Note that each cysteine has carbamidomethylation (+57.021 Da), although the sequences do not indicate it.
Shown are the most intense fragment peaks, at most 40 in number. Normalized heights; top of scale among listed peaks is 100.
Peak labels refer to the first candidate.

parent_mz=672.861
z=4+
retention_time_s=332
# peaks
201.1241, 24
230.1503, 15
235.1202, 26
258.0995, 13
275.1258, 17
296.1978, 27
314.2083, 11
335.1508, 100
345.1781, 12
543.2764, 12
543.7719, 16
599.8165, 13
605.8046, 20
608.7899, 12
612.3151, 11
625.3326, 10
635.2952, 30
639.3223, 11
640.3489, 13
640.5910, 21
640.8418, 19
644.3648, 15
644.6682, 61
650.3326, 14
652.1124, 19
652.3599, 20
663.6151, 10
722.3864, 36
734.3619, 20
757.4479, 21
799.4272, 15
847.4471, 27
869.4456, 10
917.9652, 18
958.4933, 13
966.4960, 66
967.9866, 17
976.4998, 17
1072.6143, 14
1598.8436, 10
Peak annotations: 335.1508 -> y2 +CR, 635.2952 -> y5 +GKD, 734.3619 -> y6 +V, 847.4471 -> y7 +L, 976.4998 -> y8 +E, 605.8046 -> y10++ +PH, 869.4456 -> y14++, 917.9652 -> y15++ +P, 612.3151 -> y15+++, 966.4960 -> y16++ +P, 644.6682 -> y16+++, 201.1241 -> b2 +IS, 314.2083 -> b3 +L, 757.4479 -> b7, 652.3599 -> b17+++, 296.1978 -> b3-H2O, 230.1503 -> int(TK), 235.1202 -> int(PH), 345.1781 -> int(TKD), 625.3326 -> int(PHRPH), 722.3864 -> int(PPHRPH)
Best hit: ISLVTKDPPHRPHPHELVGKDCR
Posterior probability: 99%
Molecular formula: C117H190N38O33S | Theoretical neutral mass: 2687.4078 Da | Intensity explained: 68% | Source protein: Transcription factor p65 (RELA, Q04206) | Protein positions: 74-96 | Protein's organism: Homo sapiens | Order not fixed by the main ion series: I1-S2, V4-D7, H10-H13, P14-H15, G19-D21, C22-R23

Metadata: The sample originates from Homo sapiens. The proteins underwent trypsin digestion. Fragmentation method: HCD.